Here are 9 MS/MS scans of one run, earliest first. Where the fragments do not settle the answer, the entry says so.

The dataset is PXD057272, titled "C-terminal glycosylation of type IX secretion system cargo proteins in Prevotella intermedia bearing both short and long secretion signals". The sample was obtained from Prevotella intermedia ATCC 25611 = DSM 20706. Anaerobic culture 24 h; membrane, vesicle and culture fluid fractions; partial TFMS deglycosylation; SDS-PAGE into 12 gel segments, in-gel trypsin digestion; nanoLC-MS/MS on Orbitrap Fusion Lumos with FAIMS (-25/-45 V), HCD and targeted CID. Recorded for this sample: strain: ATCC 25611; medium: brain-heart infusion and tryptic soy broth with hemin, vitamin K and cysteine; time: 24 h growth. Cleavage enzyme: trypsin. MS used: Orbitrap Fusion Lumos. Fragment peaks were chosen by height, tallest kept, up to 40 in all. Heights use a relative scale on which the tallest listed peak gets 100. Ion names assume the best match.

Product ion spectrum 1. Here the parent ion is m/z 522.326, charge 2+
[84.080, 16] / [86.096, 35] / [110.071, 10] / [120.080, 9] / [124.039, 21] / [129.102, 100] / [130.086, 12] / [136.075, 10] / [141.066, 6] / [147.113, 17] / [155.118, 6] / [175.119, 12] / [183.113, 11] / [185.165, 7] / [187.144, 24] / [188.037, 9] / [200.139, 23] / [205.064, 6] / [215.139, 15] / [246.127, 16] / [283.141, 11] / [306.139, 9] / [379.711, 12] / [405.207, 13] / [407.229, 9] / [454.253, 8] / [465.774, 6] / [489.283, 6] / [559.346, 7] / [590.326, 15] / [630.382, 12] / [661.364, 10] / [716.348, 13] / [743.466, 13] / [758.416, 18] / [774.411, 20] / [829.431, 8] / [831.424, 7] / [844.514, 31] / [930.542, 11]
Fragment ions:
147.113 y1 +K
559.346 y5
630.382 y6 +A
743.466 y7 +L
844.514 y8 +T
200.139 b2 +AK
129.102 y1-H2O
130.086 y1-NH3
183.113 b2-NH3
84.080 imm. K-NH3
86.096 imm. L/I
Proposed peptide: AKTLAGE(me)LVK (prob. 0.85) / anything else (prob. 0.15)

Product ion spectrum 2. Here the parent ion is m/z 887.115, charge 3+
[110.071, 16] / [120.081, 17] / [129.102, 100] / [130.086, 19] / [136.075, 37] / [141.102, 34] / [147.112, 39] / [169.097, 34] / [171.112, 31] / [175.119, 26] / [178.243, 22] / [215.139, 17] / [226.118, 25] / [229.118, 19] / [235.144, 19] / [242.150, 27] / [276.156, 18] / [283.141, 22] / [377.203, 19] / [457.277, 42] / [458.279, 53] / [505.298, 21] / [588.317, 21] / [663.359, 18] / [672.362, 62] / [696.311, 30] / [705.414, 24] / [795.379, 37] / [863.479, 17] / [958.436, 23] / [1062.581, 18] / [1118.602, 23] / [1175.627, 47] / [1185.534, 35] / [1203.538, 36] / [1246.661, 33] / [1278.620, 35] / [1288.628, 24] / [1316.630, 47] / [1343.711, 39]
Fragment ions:
147.112 y1 +K
276.156 y2 +E
377.203 y3 +T
505.298 y4 +K
705.414 y6 +SI
863.479 y8 +SA
1118.602 y11 +GPT
1175.627 y12 +G
588.317 y12++
1246.661 y13 +A
1343.711 y14 +P
672.362 y14++
229.118 b2 +ID
696.311 b6
795.379 b7 +V
958.436 b8 +Y
1203.538 b11 +STG
1316.630 b12 +L
129.102 y1-H2O
130.086 y1-NH3
663.359 y14-H2O++
1185.534 b11-H2O
1288.628 a12
141.102 internal PA-CO
169.097 internal PA
171.112 internal GL
226.118 internal PAG
283.141 internal PAGG
110.071 imm. H
136.075 imm. Y
Proposed peptide: IDAGW(ox)HVYSTGLPAGGPTSASIKTEK (prob. 0.60) / IDAGWH(ox)VYSTGLPAGGPTSASIKTEK (prob. 0.10) / anything else (prob. 0.30)
The fragments leave the site open.

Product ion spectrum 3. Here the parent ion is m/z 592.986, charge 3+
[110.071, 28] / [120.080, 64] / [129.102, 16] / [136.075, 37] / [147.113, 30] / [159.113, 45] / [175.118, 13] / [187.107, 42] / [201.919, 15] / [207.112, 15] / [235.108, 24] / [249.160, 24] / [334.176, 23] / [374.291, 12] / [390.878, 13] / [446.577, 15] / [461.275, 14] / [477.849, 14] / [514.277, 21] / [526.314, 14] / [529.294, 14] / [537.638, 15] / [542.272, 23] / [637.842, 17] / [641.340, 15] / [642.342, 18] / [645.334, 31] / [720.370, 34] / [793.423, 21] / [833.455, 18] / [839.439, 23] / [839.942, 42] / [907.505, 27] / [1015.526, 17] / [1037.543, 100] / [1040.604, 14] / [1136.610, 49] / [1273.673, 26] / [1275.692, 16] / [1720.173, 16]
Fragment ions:
147.113 y1 +K
461.275 y4 +QSV
720.370 y6 +GW(ox)
833.455 y7 +L
1037.543 y9 +GF
1136.610 y10 +V
1273.673 y11 +H
839.439 y15++
187.107 b2 +VS
334.176 b3 +F
641.340 b6 +VAH
529.294 b10++
129.102 y1-H2O
645.334 y5-H2O
159.113 a2
207.112 internal SF-CO
235.108 internal SF
110.071 imm. H
120.080 imm. F
839.942 y15++ isotope
Proposed peptide: VSFVAHVGFLGW(ox)QSVK (prob. 0.75) / anything else (prob. 0.25)

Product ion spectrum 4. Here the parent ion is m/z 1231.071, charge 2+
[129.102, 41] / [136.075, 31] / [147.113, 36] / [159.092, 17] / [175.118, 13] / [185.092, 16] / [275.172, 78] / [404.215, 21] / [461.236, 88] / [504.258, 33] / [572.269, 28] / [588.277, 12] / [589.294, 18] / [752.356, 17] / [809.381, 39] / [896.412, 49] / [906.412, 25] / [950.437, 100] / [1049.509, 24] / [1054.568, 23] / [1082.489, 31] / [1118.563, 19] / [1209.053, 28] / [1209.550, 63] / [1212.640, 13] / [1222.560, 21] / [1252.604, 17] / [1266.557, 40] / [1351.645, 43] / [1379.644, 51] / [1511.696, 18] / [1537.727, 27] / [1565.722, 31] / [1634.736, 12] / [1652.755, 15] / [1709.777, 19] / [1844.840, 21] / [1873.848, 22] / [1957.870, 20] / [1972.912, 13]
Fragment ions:
147.113 y1 +K
275.172 y3 +GA
404.215 y4 +E
461.236 y5 +G
589.294 y6 +Q
752.356 y7 +Y
809.381 y8 +G
896.412 y9 +S
1082.489 y10 +W
1252.604 y12 +GL
1511.696 y14 +VC(cam)
1957.870 y18
185.092 b2 +(+26)-TG
504.258 b4 +YR
950.437 b8
1049.509 b9 +V
1266.557 b11 +C(cam)G
1379.644 b12 +L
1565.722 b13 +W
1652.755 b14 +S
1709.777 b15 +G
129.102 y1-H2O
572.269 y6-NH3
1634.736 b14-H2O
1351.645 a12
1537.727 a13
1222.560 prec-NH3++
136.075 imm. Y
159.092 imm. W
Proposed peptide: (+26)-TGYRPSFDVC(cam)GLWSGYQGEGAK (prob. 0.50) / anything else (prob. 0.50)

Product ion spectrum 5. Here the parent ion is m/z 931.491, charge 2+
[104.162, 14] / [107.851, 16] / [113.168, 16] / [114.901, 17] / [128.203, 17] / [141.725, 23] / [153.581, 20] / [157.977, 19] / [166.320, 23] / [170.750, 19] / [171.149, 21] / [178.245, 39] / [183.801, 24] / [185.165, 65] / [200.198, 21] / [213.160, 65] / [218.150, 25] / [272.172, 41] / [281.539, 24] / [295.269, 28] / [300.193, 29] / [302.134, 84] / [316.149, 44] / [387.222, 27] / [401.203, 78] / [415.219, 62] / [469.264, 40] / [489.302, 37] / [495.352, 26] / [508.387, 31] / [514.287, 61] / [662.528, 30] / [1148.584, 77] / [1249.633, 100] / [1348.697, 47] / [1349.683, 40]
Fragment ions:
218.150 y2 +AK
489.302 y5 +TAV
1148.584 y12
1249.633 y13 +T
1348.697 y14 +V
213.160 b2 +VL
300.193 b3 +S
415.219 b4 +D
514.287 b5 +V
185.165 a2
387.222 a4
302.134 internal SDV
316.149 internal LSD
401.203 internal SDVV
Proposed peptide: VLSDVVTSTVN(deam)DAATAVAK (prob. 0.80) / anything else (prob. 0.20)

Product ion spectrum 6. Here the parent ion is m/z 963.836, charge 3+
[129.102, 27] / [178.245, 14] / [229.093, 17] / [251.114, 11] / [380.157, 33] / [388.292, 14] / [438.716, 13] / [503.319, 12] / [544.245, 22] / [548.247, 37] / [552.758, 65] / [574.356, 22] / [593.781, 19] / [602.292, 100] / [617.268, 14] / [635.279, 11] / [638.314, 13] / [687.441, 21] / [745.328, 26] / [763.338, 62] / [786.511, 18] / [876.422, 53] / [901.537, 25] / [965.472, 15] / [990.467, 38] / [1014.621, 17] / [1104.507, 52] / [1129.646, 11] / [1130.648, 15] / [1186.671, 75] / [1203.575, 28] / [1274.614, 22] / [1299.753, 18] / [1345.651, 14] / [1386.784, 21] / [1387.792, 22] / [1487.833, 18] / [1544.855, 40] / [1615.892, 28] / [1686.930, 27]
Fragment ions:
388.292 y3 +LKK
503.319 y4 +D
574.356 y5 +A
687.441 y6 +L
786.511 y7 +V
901.537 y8 +D
1014.621 y9 +L
1129.646 y10 +D
1186.671 y11 +G
1299.753 y12 +L
1386.784 y13 +S
1487.833 y14 +T
1544.855 y15 +G
1615.892 y16 +A
1686.930 y17 +A
251.114 b2 +(+26)-HS
380.157 b3 +E
548.247 b5 +PA
635.279 b6 +S
763.338 b7 +Q
876.422 b8 +I
438.716 b8++
990.467 b9 +N
1104.507 b10 +N
552.758 b10++
1203.575 b11 +V
602.292 b11++
1274.614 b12 +A
1345.651 b13 +A
129.102 y1-H2O
617.268 b6-H2O
745.328 b7-H2O
544.245 b10-NH3++
593.781 b11-NH3++
229.093 internal NN
1130.648 y10 isotope
1387.792 y13 isotope
Proposed peptide: (+26)-HSEPASQINNVAAGTSLGDLDVLADLKK (prob. 0.85) / anything else (prob. 0.15)

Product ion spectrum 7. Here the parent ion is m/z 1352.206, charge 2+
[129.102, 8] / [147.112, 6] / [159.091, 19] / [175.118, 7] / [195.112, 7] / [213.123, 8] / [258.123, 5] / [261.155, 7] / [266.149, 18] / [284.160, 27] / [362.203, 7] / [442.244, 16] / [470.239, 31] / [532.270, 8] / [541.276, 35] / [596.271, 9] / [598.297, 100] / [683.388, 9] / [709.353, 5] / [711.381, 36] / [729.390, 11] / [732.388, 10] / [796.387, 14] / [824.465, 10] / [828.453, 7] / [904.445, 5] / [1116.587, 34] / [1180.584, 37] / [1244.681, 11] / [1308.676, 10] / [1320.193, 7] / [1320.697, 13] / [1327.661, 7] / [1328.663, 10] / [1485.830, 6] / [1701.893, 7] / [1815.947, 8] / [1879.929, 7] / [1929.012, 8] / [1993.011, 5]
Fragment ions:
147.112 y1 +K
261.155 y2 +N
362.203 y3 +T
596.271 y5 +SM(ox)
709.353 y6 +L
796.387 y7 +S
1180.584 y11
1308.676 y12 +K
1879.929 y17
1993.011 y18 +I
213.123 b2 +(+26)-VS
284.160 b3 +A
470.239 b4 +W
541.276 b5 +A
598.297 b6 +G
711.381 b7 +I
824.465 b8 +I
129.102 y1-H2O
532.270 y5-CH4SO
732.388 y7-CH4SO
1116.587 y11-CH4SO
1244.681 y12-CH4SO
1485.830 y14-CH4SO
1701.893 y16-CH4SO
1815.947 y17-CH4SO
195.112 b2-H2O
266.149 b3-H2O
442.244 a4
683.388 a7
258.123 internal AW
159.091 imm. W
Proposed peptide: (+26)-VSAWAGIINSELQKPTSVSLSM(ox)TNK (prob. 0.90)

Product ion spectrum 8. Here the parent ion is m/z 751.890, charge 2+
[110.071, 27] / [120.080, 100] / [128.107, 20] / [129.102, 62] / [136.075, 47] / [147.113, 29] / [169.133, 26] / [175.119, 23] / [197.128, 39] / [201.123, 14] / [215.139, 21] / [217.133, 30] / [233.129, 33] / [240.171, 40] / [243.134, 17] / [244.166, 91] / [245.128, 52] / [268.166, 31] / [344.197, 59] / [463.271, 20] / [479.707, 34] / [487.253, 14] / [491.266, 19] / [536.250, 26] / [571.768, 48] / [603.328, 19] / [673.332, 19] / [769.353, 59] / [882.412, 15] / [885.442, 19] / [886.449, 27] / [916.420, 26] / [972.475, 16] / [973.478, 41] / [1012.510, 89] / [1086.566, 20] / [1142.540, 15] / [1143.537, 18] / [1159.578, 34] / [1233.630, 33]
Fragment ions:
147.113 y1 +K
244.166 y2 +P
487.253 y4 +QD
673.332 y5 +W
1012.510 y8 +PLE
1159.578 y9 +F
245.128 b2 +FP
344.197 b3 +V
491.266 b4 +F
129.102 y1-H2O
217.133 a2
463.271 a4
169.133 internal PV-CO
197.128 internal PV
215.139 internal LE-CO
243.134 internal LE
769.353 internal PLEWQD
120.080 imm. F
Proposed peptide: FPVFPLEWQDPK (prob. 0.99)

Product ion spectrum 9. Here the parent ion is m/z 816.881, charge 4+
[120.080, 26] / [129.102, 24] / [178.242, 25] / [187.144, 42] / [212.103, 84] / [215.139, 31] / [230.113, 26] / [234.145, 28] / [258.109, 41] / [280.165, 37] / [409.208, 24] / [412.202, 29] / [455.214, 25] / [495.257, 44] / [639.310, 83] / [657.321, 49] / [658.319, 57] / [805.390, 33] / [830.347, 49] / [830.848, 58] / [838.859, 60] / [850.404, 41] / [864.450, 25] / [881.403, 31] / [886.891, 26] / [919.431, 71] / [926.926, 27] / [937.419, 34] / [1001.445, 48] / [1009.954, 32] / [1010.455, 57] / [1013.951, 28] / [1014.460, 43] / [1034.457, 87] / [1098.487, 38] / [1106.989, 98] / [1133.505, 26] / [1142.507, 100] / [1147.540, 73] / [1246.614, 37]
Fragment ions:
234.145 y2 +SK
495.257 y4 +NF
658.319 y5 +Y
805.390 y6 +F
919.431 y7 +N
1034.457 y8 +D
1147.540 y9 +I
1246.614 y10 +V
926.926 y15++
1013.951 y17++ +SS
1106.989 y19++ +GE
1142.507 y20++ +A
258.109 b2 +QE
657.321 b6
129.102 y1-H2O
1098.487 y19-NH3++
1133.505 y20-H2O++
455.214 b4-NH3
639.310 b6-H2O
850.404 b8-H2O
230.113 a2
187.144 internal TI-CO
212.103 internal NP
215.139 internal TI
120.080 imm. F
1014.460 y17++ isotope
Proposed peptide: QETIANPNIAGESSPELTQVIDNFYNFSK plus a potassium ion in place of a proton (+37.956 Da), site not determined (prob. 0.90)